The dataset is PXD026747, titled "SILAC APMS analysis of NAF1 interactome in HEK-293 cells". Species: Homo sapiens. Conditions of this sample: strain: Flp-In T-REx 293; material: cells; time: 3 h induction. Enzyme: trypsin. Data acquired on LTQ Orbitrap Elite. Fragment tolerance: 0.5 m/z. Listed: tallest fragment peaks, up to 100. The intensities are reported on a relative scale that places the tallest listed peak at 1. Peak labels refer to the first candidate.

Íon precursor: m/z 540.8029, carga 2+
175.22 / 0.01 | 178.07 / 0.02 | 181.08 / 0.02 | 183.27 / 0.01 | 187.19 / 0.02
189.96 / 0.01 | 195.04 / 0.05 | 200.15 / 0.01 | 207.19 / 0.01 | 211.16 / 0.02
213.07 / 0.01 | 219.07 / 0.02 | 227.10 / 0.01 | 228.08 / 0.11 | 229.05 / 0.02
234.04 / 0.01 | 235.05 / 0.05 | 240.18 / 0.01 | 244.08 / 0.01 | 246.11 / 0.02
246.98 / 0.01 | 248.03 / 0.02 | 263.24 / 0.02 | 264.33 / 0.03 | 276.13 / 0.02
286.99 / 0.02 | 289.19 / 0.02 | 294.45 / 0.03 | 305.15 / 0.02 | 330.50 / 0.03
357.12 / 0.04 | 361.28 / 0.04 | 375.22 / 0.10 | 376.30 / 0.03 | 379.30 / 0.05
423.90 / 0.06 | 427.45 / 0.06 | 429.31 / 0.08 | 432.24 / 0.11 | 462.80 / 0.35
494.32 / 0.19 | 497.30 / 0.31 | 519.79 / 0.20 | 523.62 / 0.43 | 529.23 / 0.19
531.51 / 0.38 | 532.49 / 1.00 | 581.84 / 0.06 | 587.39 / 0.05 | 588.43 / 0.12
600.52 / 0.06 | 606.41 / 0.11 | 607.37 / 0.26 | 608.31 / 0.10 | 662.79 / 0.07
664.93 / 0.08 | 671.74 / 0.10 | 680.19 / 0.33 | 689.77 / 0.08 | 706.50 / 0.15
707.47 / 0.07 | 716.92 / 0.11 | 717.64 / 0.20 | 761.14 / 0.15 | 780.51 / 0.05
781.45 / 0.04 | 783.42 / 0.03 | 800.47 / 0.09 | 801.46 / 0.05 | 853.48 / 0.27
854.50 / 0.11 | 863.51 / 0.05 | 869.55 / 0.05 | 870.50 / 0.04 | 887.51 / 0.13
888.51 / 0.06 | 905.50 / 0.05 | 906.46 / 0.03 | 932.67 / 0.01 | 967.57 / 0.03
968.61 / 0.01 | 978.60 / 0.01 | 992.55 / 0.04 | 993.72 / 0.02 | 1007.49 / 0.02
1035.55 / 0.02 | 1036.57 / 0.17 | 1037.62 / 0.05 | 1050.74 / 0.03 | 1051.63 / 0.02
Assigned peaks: 379.30: y3 +NNK(+4.03), 494.32: y4 +D, 607.37: y5 +I, 706.50: y6 +V, 853.48: y7 +F, 427.45: y7^2, 967.57: y8 +N, 228.08: b2 +IN, 375.22: b3 +F, 587.39: b5 +VI, 361.28: y3-18, 357.12: b3-18, 531.51: prec-18^2, 376.30: b3 M+1, 608.31: y5 M+1, 707.47: y6 M+1, 854.50: y7 M+1, 968.61: y8 M+1
ID: INFVIDNNK(+4.03) - high
Modifications: a SILAC label on K9 | Precursor error: -0.1 ppm | Share of listed intensity explained: 26% | Bonds covered: 6 of 8 | From protein: Cold shock domain-containing protein E1 (CSDE1, O75534) | Neutral mass: 1079.591 Da | Residues whose order the peaks leave open: N7-K9